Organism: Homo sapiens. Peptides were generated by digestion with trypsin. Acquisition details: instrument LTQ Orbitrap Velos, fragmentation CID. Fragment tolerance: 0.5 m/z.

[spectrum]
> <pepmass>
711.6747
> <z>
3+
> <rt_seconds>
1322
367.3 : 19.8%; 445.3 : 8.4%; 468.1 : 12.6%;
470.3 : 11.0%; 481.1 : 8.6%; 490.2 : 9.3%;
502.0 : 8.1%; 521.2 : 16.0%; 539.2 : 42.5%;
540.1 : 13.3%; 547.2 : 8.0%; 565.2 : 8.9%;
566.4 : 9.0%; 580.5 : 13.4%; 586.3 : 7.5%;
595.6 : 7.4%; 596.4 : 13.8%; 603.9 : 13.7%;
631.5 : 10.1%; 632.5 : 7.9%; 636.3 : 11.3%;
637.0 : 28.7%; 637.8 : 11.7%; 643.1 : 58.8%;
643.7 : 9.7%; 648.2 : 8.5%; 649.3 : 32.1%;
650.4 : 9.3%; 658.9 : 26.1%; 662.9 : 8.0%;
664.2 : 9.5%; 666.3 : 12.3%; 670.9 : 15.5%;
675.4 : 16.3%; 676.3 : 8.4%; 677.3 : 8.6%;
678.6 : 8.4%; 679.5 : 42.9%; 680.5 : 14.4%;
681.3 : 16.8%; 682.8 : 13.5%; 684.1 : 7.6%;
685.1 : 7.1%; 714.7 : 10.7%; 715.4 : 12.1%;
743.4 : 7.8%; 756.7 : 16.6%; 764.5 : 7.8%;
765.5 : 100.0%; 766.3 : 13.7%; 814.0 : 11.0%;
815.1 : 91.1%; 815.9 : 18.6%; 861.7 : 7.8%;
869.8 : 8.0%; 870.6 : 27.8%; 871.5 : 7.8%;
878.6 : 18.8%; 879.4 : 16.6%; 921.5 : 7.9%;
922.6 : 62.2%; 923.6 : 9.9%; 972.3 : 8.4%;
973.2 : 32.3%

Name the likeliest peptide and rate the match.
STTSQVTPAEEK[Label:13C(6)15N(2)]DGHSPMSK[Label:13C(6)15N(2)] (99%)

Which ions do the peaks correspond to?
y4	470.3
b10++ or y9++	502.0
y10++ or b11++	566.4
y18+++	649.3
y12++	666.3
y14++	765.5
y15++	815.1
y17++	922.6
y18++	973.2

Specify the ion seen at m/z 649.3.
m/z 649.3, ion y18+++, the last 18 residues (TSQVTPAEEKDGHSPMSK), charge 3+.

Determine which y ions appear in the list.
y4, y12, y14, y15, y17 and y18.